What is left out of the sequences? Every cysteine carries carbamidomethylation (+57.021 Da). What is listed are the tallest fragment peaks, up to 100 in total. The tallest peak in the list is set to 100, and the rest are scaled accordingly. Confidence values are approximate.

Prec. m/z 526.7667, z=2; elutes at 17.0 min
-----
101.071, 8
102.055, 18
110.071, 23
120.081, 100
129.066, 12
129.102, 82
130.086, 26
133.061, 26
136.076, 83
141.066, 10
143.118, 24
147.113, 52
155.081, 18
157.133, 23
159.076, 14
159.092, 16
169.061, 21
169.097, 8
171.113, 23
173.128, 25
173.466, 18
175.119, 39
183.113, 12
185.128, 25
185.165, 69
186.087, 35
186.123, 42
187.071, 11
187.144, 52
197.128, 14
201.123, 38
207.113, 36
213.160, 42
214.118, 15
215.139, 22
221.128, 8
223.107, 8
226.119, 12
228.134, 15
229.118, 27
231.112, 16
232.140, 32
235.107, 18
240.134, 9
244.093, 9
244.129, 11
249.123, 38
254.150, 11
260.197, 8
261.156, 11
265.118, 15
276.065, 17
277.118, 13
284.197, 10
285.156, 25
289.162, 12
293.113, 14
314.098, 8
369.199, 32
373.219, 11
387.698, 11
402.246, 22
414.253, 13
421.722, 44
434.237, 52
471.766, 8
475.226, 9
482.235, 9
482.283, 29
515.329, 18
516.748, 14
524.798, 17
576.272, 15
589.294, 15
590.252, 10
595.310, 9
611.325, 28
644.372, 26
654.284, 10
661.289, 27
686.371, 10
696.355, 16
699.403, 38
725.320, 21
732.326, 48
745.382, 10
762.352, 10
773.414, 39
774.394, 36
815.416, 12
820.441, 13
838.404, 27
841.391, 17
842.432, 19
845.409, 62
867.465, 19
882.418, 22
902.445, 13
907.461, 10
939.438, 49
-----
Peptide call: LGGETADYVK
Posterior probability: 90%
Modifications: none
Molecular formula: C46H73N11O17
Precursor mass error: +0.2 ppm
Intensity explained: 18%
Order not shown by the fragments: A6-V9
Fragment matches: immonium E = 102.055, y1-H2O = 129.102, y1-NH3 = 130.086, immonium Y = 136.076, a2 = 143.118, y1 = 147.113, b2 = 171.113, b3 = 228.134, y5 = 595.310, y6 = 696.355, y8 = 882.418, y9 = 939.438

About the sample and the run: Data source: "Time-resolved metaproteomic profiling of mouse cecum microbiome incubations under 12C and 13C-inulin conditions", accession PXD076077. The protease used was trypsin. Acquisition: HCD on Orbitrap Fusion.